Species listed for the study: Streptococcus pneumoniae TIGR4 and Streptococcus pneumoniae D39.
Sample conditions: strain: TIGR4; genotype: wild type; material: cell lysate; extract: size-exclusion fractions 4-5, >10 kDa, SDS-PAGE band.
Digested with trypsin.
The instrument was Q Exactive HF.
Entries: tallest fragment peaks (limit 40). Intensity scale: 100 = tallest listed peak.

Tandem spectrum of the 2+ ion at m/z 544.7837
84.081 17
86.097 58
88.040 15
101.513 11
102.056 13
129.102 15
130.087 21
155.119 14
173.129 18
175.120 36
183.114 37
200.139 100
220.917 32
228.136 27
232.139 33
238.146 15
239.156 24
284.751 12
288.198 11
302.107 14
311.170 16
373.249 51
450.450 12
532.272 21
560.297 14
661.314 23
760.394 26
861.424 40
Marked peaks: y(1) = 175.120; y(4) = 532.272; y(5) = 661.314; y(6) = 760.394; y(7) = 861.424; b(2) = 228.136; b(3)-H2O = 311.170; a(2) = 200.139; imm(L/I) = 86.097; imm(E) = 102.056
Possible identities:
  NLTVEEVER (toss-up)
  NITVEEVER (toss-up)
The I/L forms fit the peaks equally well.
Neutral mass: 1087.553 Da